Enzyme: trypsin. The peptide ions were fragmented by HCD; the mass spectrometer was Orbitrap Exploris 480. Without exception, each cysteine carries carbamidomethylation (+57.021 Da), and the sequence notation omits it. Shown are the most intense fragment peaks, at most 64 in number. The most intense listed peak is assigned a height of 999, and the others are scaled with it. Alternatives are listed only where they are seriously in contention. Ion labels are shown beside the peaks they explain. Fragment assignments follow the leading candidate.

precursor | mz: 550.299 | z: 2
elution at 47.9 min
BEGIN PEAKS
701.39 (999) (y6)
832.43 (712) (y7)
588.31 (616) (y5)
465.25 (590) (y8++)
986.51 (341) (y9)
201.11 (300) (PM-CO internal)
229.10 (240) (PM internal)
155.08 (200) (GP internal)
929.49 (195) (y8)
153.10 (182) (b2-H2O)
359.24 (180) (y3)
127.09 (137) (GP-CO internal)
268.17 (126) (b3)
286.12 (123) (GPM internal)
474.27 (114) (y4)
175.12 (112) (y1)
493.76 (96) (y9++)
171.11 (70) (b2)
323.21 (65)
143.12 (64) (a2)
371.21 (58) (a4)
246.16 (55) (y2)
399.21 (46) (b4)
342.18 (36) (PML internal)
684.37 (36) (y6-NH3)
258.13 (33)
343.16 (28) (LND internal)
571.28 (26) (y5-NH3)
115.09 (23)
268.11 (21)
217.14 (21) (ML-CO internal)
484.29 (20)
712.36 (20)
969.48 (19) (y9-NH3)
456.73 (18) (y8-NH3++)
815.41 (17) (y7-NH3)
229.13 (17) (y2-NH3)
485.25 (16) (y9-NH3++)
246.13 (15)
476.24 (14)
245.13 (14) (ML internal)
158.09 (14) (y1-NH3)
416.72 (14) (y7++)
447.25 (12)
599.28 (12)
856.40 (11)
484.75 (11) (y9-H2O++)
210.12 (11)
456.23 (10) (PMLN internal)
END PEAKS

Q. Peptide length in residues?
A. Residue count: 10.

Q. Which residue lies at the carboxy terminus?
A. Residue: arginine (R).

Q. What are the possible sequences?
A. LGPMLNDLAR - 99%

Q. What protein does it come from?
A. Myrosinase-associated protein (HID58_020627, A0ABQ8CU55, Brassica napus), residues 258 to 267 (other genes whose proteins hold it: 4).